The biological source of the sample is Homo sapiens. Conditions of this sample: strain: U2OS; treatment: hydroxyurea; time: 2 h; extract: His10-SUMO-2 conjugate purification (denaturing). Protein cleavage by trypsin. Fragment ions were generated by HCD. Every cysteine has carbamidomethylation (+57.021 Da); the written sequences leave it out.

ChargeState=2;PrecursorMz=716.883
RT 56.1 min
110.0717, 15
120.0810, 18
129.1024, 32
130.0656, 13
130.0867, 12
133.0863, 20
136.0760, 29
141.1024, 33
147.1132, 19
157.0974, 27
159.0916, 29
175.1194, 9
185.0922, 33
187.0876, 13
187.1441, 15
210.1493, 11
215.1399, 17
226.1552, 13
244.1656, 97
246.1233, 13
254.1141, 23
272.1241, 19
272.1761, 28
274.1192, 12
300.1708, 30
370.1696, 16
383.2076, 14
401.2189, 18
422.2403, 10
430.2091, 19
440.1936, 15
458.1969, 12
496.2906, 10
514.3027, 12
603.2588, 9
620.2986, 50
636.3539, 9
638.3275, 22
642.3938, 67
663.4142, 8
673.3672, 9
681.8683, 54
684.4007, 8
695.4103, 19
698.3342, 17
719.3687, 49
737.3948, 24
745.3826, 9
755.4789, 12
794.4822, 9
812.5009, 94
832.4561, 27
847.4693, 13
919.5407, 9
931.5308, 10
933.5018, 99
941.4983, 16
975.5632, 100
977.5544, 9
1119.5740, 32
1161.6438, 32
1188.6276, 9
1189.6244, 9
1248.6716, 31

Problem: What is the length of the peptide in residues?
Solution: A total of 12 residues.

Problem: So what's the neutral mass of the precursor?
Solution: It comes to 1431.751 Da, via (m/z − 1.00728) × 2.

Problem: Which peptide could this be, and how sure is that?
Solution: SPSWYGIPRLEK - 0.99

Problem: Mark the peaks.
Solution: 129.1024 y1-18, 130.0867 y1-17, 136.0760 immonium Y, 147.1132 y1, 157.0974 a2, 159.0916 immonium W, 185.0922 b2, 254.1141 b3-18, 272.1241 b3, 440.1936 b4-18, 496.2906 PRLE internal, 603.2588 b5-18, 642.3938 y5, 673.3672 y11^2, 755.4789 y6, 794.4822 y7-18, 812.5009 y7, 975.5632 y8, 1161.6438 y9, 1248.6716 y10